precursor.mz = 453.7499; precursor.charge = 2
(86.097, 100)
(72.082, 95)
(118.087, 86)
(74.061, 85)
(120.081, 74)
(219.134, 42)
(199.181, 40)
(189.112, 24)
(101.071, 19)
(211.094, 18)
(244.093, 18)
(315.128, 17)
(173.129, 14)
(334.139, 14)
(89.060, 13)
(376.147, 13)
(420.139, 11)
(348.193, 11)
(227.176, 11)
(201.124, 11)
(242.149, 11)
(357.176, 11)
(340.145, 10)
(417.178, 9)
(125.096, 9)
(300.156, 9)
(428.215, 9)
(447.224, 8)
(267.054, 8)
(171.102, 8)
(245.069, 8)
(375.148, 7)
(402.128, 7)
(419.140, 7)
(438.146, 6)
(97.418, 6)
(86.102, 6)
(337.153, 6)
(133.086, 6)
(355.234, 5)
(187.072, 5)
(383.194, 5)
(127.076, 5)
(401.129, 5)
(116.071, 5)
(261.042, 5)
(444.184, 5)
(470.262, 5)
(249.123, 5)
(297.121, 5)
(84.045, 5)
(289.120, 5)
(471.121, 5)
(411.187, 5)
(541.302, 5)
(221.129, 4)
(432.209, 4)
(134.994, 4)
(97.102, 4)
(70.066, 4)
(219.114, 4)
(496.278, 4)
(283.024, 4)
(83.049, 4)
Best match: LLQDAFTV, very strong, 99%
PTMs: none
Elemental formula: C42H67N9O13
Intensity explained: 70%
Bonds covered: 6 of 7
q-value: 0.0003
Measured neutral mass: 905.485 Da
Stretches of unproven order: none
Annotated peaks: 118.087 y1+ +V, 219.134 y2+ +T, 227.176 b2+ +LL, 355.234 b3+ +Q, 470.262 b4+ +D, 541.302 b5+ +A, 201.124 y2-H2O+, 348.193 y3-H2O+, 199.181 a2+, 187.072 internal-DA, 219.114 internal-AF, 221.129 internal-FT-CO, 242.149 internal-LQ, 244.093 internal-QD, 249.123 internal-FT, 315.128 internal-QDA, 334.139 internal-DAF, 357.176 internal-LQD, 428.215 internal-LQDA, 72.082 immonium V, 74.061 immonium T, 84.045 immonium Q-NH3, 86.097 immonium L/I, 101.071 immonium Q, 120.081 immonium F

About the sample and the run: Digestion was done with trypsin. The measurements used Q Exactive as the mass spectrometer and HCD for fragmentation.